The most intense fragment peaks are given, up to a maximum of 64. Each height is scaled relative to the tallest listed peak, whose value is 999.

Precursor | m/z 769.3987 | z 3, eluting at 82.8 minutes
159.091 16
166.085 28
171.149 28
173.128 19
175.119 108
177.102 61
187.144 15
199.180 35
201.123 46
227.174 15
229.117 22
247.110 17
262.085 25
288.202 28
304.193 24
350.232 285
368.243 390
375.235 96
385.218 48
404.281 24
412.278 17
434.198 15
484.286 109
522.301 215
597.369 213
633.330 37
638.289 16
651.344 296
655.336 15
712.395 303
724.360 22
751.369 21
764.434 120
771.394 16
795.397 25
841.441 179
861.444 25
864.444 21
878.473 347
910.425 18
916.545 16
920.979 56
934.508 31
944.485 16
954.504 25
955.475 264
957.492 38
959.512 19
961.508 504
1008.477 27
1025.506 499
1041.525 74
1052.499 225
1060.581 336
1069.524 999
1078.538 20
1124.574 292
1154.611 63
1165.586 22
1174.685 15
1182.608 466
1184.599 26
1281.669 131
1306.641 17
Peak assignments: y1 = 175.119, y2 = 288.202, y3 = 375.235, y4 = 522.301, y5 = 651.344, y6 = 764.434, y7 = 878.473, y8 = 1025.506, y9 = 1124.574, b3 = 385.218, b4 = 484.286, b5 = 597.369, b6 = 712.395, b7 = 841.441, b8 = 955.475, b9 = 1069.524, b10 = 1182.608, b11 = 1281.669, y5-H2O = 633.330, y7-NH3 = 861.444, y8-CH4SO = 961.508, y8-NH3 = 1008.477, y9-CH4SO = 1060.581, b9-NH3 = 1052.499, b10-NH3 = 1165.586, a9 = 1041.525, a10 = 1154.611, internal-SI-CO = 173.128, internal-SI = 201.123, internal-VE = 229.117, internal-VM[Oxidation] = 247.110, internal-M[Oxidation]N = 262.085
Hits: {"RVEVLDENNLVM[Oxidation]NLEFSIR": 0.99}
Molecular formula: C99H164N28O33S
Theoretical neutral mass: 2305.1736 Da
Backbone bonds with an ion: 16 of 18
Observed mass: 2305.174 Da
Residues whose order the peaks leave open: R1-E3

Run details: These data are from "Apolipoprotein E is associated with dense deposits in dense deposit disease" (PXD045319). Source species: Homo sapiens. Experimental condition: material: laser-microdissected glomeruli (FFPE kidney biopsy); clinical group: dense deposit disease. The digestion used trypsin.